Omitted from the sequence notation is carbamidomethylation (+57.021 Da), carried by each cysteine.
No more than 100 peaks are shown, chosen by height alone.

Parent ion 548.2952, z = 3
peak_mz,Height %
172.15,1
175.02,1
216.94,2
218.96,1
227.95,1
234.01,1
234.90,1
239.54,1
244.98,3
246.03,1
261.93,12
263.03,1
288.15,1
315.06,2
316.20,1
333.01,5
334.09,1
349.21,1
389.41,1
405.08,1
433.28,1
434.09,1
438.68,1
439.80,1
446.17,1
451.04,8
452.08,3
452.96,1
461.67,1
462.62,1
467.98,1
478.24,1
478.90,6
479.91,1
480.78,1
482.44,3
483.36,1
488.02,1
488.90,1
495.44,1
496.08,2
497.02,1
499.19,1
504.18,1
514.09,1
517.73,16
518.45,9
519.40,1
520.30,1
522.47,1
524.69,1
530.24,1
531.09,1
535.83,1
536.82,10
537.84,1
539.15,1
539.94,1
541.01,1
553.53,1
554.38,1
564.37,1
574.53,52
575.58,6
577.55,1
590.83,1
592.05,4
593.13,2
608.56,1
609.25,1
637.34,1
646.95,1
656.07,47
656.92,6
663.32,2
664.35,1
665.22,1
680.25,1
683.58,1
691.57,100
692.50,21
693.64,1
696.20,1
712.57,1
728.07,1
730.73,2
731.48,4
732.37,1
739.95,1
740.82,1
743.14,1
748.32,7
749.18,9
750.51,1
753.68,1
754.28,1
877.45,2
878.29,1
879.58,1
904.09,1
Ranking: {"FNAYLASVLADFRR": 0.99}
Precursor error: +0.6 ppm
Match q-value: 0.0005
From protein: Acetyltransferase component of pyruvate dehydrogenase complex (Rpic_1946, B2UFY0)
Protein positions: 541-554
Order not shown by the fragments: S7-R14
Assignments: b2-NH3 (244.98), b2 (261.93), b3 (333.01), y8^2 (482.44), y9^2 (517.73), y10^2 (574.53), b5-NH3 (592.05), b5-NH3 13C (593.13), y11^2 (656.07), y12^2 (691.57), y13^2 (748.32), b7-H2O (749.18)

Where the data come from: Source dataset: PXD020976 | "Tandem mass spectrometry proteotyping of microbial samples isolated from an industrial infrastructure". Proteolysis was carried out with trypsin. Spectrometer: LTQ Orbitrap. Fragments were measured at unit resolution, so match them within 0.5 m/z.